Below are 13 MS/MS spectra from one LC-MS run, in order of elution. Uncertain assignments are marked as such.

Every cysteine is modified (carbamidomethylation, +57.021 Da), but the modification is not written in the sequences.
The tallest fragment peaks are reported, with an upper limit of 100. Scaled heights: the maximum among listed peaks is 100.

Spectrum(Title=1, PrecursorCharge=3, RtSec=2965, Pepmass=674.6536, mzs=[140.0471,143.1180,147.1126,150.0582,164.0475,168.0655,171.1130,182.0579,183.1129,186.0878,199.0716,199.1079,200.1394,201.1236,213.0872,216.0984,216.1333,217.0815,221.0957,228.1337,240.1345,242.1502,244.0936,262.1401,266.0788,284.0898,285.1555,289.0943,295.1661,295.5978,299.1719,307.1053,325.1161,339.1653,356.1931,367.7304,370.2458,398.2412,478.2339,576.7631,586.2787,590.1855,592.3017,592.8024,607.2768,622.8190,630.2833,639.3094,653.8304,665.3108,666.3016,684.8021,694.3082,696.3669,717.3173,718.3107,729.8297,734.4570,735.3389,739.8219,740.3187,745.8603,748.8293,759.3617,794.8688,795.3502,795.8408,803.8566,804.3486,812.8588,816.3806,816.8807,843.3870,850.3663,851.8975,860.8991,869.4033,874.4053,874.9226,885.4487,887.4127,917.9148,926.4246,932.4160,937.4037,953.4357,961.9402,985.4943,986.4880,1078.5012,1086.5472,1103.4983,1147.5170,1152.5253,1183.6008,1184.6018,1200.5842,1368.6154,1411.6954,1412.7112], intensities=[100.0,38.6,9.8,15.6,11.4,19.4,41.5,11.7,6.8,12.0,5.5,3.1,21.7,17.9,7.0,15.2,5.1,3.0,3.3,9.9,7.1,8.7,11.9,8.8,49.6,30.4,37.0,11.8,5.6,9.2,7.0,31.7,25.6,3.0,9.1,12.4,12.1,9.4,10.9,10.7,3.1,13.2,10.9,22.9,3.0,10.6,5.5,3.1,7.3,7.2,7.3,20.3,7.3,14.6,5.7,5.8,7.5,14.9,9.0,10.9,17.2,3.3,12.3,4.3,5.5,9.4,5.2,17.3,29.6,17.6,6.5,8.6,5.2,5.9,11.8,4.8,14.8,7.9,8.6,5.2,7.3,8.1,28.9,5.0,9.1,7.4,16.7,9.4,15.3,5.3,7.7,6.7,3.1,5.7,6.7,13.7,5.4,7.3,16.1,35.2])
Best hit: unknown
Observed mass: 2020.939 Da

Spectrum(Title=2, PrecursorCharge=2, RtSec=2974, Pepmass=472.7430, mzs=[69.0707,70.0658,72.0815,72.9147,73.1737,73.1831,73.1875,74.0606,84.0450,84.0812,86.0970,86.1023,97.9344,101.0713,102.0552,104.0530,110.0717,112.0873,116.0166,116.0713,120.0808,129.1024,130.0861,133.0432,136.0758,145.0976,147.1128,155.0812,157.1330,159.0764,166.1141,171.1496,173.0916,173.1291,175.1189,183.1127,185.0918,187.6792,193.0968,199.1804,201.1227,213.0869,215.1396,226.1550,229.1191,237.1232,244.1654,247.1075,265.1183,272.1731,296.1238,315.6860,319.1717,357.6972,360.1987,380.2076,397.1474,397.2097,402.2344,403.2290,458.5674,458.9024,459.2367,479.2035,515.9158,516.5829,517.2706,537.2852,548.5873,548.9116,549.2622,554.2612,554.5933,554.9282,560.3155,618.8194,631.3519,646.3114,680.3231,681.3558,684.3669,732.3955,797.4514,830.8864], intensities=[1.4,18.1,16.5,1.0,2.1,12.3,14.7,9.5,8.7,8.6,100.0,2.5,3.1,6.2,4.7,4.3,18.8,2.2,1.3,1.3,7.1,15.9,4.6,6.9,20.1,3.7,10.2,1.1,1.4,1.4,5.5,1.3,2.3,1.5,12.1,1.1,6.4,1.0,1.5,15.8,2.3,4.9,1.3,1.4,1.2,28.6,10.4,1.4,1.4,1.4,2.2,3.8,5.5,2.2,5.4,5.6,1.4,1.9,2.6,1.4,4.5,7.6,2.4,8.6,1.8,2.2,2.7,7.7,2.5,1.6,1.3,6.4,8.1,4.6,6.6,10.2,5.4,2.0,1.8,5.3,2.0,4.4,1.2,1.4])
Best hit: DPTASIGQR (prob. 70%); alternatively something else (prob. 30%)
Observed mass: 943.471 Da
Peaks accounted for: 175.1189 [y1 +R], 360.1987 [y3 +GQ], 560.3155 [y5 +SI], 631.3519 [y6 +A], 732.3955 [y7 +T], 213.0869 [b2 +DP], 357.6972 [y7-H2O++], 296.1238 [b3-H2O], 185.0918 [a2], 70.0658 [imm. P], 74.0606 [imm. T], 84.0450 [imm. Q-NH3], 86.0970 [imm. L/I], 101.0713 [imm. Q], 112.0873 [imm. R-NH3]

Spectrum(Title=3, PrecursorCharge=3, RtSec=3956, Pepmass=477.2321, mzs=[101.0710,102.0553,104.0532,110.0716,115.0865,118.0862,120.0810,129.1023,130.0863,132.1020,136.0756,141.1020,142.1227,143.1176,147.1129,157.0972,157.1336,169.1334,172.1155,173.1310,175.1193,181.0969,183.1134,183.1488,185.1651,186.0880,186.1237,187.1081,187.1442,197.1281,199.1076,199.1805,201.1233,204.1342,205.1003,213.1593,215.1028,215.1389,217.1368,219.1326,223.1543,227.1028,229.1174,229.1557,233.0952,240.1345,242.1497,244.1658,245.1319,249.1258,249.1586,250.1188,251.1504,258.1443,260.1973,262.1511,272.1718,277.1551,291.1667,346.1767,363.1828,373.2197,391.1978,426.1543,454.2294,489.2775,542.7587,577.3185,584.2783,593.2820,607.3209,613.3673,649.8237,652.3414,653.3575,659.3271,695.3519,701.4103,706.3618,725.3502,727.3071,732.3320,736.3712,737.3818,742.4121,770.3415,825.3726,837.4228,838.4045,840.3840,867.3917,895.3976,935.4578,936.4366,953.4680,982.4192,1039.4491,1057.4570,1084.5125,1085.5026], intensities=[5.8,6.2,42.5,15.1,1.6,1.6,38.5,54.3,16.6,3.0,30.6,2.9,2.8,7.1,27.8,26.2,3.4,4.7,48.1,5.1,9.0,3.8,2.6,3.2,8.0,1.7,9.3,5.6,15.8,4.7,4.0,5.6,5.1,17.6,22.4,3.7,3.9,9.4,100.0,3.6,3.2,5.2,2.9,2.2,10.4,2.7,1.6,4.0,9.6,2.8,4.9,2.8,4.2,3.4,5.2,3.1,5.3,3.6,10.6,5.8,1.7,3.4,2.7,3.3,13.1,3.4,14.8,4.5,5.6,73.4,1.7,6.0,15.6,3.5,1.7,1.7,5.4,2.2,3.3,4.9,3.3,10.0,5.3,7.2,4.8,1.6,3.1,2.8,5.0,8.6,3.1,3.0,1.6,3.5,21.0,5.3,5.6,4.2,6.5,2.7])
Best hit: unidentified
Observed mass: 1428.674 Da

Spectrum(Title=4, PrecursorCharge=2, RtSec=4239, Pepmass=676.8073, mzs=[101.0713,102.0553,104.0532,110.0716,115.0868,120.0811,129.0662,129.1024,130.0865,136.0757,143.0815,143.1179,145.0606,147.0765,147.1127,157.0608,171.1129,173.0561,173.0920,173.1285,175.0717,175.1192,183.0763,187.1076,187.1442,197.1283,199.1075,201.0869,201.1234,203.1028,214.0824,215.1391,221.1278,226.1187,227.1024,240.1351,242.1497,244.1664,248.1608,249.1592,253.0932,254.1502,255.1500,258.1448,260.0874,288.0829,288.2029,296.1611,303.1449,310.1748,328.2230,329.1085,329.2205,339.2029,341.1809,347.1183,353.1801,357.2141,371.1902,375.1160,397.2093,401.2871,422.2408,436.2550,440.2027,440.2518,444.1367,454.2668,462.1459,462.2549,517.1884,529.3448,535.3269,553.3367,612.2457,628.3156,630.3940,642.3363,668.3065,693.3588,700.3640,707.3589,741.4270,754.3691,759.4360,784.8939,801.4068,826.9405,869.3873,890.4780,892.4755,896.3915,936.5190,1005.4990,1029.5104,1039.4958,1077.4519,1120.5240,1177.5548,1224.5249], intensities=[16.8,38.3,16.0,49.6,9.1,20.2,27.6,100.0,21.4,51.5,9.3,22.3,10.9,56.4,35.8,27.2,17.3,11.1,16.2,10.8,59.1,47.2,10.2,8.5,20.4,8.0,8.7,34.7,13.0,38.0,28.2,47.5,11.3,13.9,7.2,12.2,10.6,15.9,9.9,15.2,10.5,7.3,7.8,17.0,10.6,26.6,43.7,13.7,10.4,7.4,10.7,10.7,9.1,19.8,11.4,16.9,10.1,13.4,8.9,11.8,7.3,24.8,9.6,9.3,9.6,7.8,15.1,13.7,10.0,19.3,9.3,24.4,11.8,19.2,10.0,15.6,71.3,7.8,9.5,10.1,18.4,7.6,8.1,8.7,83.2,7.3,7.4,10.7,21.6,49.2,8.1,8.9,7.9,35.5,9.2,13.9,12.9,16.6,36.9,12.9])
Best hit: KFDDWTYSYK (prob. 55%); alternatively something else (prob. 45%)
Observed mass: 1351.600 Da
Peaks accounted for: 147.1127 [y1 +K], 310.1748 [y2 +Y], 397.2093 [y3 +S], 1077.4519 [y8], 1224.5249 [y9 +F], 129.1024 [y1-H2O], 130.0865 [y1-NH3], 668.3065 [parent-NH3++], 120.0811 [imm. F], 136.0757 [imm. Y]

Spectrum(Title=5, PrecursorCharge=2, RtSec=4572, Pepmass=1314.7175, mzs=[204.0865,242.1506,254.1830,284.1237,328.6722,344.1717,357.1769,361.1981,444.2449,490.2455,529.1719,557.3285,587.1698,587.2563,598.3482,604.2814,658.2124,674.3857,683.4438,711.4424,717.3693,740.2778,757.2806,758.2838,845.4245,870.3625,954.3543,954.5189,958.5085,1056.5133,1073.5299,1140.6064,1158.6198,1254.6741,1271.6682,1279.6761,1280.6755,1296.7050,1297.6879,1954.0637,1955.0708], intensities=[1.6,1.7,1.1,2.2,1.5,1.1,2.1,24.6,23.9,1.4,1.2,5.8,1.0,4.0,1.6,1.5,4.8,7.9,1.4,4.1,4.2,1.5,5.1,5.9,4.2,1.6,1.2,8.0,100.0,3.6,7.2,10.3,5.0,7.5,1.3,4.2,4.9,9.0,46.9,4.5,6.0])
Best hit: unknown
Observed mass: 2627.420 Da

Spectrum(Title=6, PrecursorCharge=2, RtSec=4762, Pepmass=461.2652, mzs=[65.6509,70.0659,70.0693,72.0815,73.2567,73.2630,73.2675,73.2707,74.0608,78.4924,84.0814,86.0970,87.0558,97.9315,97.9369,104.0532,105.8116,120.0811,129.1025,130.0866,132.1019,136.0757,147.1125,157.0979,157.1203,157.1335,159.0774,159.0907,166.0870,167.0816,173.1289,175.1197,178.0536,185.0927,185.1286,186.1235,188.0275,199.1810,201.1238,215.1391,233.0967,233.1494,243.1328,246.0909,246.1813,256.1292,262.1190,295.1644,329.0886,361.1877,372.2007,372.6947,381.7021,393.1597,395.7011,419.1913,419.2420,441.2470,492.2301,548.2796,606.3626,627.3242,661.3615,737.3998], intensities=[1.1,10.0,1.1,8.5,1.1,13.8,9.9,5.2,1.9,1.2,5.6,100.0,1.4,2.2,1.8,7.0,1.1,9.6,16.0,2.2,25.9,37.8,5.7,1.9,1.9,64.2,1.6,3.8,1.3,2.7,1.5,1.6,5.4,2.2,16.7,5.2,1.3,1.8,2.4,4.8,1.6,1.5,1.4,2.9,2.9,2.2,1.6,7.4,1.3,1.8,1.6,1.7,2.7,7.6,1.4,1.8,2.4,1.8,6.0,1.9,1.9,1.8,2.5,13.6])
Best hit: AIMNFVVK (prob. 25%); alternatively something else (prob. 75%)
Observed mass: 920.516 Da
Peaks accounted for: 147.1125 [y1 +K], 246.1813 [y2 +V], 606.3626 [y5 +NFV], 737.3998 [y6 +M], 185.1286 [b2 +AI], 129.1025 [y1-H2O], 130.0866 [y1-NH3], 157.1335 [a2], 246.0909 [int MN], 262.1190 [int NF], 361.1877 [int NFV], 393.1597 [int MNF], 492.2301 [int MNFV], 72.0815 [imm. V], 84.0814 [imm. K-NH3], 86.0970 [imm. L/I], 87.0558 [imm. N], 104.0532 [imm. M], 120.0811 [imm. F]

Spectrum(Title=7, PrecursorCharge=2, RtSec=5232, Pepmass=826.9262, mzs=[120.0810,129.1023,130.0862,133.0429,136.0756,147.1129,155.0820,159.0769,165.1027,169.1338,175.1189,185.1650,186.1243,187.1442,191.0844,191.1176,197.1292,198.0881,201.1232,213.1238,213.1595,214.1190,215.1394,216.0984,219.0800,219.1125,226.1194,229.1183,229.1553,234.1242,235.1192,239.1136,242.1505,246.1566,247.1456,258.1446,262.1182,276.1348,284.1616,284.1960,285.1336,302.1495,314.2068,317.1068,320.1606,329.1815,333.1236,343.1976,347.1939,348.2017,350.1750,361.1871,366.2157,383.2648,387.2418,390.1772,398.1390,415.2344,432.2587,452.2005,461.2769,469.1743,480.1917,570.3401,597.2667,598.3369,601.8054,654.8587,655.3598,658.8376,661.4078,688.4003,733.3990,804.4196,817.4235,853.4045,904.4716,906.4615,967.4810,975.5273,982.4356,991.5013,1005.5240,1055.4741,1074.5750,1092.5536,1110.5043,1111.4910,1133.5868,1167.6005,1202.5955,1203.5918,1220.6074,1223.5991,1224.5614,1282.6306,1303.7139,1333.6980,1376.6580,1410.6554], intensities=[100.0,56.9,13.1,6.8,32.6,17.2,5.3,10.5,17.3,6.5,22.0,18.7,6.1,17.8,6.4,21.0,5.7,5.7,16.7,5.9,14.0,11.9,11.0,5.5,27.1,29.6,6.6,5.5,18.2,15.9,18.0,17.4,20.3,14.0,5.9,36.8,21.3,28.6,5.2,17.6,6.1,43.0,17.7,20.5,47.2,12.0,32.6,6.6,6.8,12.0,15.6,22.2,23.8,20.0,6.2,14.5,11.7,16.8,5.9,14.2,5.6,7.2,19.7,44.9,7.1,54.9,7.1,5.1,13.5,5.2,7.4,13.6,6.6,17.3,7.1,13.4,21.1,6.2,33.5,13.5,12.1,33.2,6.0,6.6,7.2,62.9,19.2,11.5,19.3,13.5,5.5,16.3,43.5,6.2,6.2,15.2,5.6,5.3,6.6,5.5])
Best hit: TGVLDSIYSSQQNIK (prob. 85%); alternatively something else (prob. 15%)
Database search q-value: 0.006 | Protein match: Uncharacterized protein (NEMVEDRAFT_v1g240056, A7RR02) | Observed mass: 1651.838 Da
Peaks accounted for: 147.1129 [y1 +K], 804.4196 [y7], 967.4810 [y8 +Y], 1167.6005 [y10 +SI], 1282.6306 [y11 +D], 159.0769 [b2 +TG], 258.1446 [b3 +V], 129.1023 [y1-H2O], 130.0862 [y1-NH3], 136.0756 [imm. Y]

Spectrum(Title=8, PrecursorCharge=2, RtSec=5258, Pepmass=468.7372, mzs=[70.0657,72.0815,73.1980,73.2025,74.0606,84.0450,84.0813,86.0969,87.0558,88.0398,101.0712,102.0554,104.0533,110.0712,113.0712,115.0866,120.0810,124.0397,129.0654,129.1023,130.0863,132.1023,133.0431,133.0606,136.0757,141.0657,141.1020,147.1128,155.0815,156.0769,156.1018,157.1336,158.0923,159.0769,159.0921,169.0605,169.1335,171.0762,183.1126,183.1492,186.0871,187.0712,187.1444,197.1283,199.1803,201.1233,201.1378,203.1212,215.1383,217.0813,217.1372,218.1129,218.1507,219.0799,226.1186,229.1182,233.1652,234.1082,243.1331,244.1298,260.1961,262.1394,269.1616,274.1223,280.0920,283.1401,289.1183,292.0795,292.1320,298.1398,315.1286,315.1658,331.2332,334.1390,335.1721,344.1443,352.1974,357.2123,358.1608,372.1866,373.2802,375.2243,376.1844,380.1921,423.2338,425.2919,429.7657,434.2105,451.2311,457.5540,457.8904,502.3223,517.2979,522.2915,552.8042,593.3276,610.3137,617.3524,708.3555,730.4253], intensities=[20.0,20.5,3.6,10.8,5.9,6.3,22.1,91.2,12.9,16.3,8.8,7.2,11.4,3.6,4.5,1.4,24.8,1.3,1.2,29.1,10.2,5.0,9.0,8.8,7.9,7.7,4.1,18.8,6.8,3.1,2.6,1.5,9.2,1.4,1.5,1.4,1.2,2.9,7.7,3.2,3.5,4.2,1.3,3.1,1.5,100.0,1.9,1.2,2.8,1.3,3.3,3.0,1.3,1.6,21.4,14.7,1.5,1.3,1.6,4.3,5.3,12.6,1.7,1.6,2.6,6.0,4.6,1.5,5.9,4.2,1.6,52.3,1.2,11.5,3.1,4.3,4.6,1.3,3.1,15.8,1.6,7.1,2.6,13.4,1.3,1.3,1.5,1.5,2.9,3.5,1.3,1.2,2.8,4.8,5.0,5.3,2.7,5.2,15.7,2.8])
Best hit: DLDAFIDK (prob. 90%)
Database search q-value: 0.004 | Observed mass: 935.460 Da
Peaks accounted for: 147.1128 [y1 +K], 262.1394 [y2 +D], 375.2243 [y3 +I], 522.2915 [y4 +F], 593.3276 [y5 +A], 708.3555 [y6 +D], 229.1182 [b2 +DL], 344.1443 [b3 +D], 129.1023 [y1-H2O], 130.0863 [y1-NH3], 244.1298 [y2-H2O], 357.2123 [y3-H2O], 88.0398 [a1], 201.1233 [a2], 159.0769 [int DA-CO], 187.0712 [int DA], 334.1390 [int DAF], 376.1844 [int FID], 84.0813 [imm. K-NH3], 86.0969 [imm. L/I], 120.0810 [imm. F]

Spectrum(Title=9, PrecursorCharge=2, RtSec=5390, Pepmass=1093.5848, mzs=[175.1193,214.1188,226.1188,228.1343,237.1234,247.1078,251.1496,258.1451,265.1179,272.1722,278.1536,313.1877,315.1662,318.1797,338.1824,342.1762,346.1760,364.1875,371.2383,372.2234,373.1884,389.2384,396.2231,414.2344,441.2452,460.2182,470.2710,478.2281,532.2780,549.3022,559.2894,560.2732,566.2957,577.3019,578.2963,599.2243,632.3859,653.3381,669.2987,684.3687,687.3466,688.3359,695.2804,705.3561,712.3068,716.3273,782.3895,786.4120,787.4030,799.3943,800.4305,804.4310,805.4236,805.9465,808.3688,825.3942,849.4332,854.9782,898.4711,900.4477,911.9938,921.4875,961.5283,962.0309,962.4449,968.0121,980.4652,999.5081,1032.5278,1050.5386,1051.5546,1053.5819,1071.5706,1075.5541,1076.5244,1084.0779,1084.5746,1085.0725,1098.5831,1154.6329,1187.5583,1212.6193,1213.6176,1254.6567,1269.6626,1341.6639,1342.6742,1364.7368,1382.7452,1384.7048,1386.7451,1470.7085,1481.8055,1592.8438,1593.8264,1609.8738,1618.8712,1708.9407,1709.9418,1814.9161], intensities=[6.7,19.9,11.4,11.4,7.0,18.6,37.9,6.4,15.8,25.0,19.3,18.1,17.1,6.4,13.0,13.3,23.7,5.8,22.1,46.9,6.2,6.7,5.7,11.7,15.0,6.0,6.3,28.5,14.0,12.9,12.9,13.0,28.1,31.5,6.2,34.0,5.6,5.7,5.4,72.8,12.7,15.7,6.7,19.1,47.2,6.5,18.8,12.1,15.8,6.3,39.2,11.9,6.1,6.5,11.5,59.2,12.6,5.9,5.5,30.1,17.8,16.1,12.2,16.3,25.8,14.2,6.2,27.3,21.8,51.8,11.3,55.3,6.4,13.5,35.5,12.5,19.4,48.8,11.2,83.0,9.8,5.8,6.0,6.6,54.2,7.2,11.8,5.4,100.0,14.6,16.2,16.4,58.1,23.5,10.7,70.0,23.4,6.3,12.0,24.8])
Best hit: not identified
Observed mass: 2185.155 Da

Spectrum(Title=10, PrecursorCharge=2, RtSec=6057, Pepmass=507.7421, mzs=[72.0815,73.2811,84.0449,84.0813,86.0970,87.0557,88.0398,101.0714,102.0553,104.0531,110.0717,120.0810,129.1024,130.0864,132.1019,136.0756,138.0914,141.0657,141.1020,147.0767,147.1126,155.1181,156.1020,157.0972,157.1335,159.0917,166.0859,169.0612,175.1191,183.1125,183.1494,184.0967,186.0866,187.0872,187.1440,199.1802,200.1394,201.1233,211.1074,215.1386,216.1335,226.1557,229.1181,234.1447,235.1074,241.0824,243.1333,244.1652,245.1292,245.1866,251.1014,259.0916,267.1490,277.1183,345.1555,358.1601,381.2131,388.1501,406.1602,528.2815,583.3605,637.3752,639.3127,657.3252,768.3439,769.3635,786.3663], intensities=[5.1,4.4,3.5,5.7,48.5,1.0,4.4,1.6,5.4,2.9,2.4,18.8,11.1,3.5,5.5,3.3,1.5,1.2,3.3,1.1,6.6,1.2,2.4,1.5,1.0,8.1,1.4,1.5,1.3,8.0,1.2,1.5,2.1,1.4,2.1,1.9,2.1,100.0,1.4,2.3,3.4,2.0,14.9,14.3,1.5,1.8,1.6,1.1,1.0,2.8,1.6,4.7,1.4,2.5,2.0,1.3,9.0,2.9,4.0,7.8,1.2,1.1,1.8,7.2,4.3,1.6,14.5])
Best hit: EVEEFFSK (prob. 50%); alternatively DLEEFFSK (prob. 40%)
Observed mass: 1013.470 Da
Peaks accounted for, taking the likeliest candidate: 147.1126 [y1 +K], 234.1447 [y2 +S], 381.2131 [y3 +F], 528.2815 [y4 +F], 657.3252 [y5 +E], 786.3663 [y6 +E], 229.1181 [b2 +EV], 358.1601 [b3 +E], 129.1024 [y1-H2O], 130.0864 [y1-NH3], 216.1335 [y2-H2O], 639.3127 [y5-H2O], 211.1074 [b2-H2O], 102.0553 [a1], 201.1233 [a2], 235.1074 [int FS], 241.0824 [int EE-H2O], 259.0916 [int EE], 277.1183 [int EF], 388.1501 [int EEF-H2O], 406.1602 [int EEF], 72.0815 [imm. V], 84.0449 [imm. E-H2O], 84.0813 [imm. K-NH3], 120.0810 [imm. F]

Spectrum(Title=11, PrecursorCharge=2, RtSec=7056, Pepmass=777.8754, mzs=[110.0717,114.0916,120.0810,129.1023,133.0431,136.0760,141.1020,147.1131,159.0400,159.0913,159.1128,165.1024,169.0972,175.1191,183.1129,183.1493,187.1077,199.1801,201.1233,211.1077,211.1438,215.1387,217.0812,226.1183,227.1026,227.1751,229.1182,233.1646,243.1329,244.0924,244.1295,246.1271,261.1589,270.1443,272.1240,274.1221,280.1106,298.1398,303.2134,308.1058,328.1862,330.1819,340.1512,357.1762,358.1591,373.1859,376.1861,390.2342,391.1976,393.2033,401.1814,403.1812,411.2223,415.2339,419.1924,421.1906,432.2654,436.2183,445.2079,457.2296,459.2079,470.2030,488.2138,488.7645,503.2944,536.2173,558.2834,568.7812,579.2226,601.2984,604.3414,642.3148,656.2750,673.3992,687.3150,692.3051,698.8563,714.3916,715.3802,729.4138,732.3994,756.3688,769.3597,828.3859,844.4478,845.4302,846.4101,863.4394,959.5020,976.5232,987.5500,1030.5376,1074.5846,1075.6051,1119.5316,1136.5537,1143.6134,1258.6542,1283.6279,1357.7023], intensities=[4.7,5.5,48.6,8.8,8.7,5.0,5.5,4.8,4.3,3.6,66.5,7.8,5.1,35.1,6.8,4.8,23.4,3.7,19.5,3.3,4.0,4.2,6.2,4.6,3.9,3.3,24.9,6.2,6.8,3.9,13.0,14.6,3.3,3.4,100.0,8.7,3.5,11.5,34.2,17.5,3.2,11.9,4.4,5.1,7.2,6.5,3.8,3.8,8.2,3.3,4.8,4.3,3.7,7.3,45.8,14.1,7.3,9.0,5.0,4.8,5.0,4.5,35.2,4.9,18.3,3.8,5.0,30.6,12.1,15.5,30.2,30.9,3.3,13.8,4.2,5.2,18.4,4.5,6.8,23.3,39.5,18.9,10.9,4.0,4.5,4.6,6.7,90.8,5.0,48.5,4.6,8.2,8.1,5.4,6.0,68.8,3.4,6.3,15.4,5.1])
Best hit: not identified
Observed mass: 1553.736 Da

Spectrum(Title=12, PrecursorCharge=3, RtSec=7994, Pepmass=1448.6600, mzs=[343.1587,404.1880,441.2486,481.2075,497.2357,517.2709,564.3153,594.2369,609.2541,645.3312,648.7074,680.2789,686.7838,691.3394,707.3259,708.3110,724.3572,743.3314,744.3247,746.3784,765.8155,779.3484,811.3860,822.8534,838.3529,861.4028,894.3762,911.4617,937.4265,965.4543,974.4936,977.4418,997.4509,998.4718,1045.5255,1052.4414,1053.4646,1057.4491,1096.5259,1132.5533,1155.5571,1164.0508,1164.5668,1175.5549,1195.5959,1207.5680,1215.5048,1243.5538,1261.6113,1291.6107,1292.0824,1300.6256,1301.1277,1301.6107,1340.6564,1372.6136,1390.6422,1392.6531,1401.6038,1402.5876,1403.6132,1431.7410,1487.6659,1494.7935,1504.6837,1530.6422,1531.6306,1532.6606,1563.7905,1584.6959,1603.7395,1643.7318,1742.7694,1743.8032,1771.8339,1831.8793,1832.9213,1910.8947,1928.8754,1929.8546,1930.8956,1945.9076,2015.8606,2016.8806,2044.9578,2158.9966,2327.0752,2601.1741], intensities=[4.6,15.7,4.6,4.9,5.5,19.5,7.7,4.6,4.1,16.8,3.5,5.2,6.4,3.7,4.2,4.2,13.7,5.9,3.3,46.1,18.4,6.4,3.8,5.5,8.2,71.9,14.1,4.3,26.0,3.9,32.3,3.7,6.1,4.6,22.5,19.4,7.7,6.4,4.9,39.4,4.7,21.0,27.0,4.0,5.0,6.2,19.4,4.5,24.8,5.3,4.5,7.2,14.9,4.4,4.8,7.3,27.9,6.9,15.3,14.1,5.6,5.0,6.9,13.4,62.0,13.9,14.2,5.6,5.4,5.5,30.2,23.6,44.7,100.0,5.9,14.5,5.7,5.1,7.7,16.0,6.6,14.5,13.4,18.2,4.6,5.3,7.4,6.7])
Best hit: no confident match
Observed mass: 4342.958 Da

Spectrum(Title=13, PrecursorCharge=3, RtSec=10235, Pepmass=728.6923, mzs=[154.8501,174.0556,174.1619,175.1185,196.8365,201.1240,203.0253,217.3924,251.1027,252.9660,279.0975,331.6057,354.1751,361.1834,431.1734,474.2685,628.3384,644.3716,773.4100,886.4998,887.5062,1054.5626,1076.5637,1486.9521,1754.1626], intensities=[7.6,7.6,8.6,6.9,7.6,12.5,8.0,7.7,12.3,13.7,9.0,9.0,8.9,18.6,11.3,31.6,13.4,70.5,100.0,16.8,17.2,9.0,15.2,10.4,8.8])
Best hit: no confident match
Observed mass: 2183.055 Da

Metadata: In terms of species, the sample is from Nematostella vectensis. Proteins were subjected to digestion with trypsin. For these measurements the instrument was Q Exactive and fragmentation was done by HCD.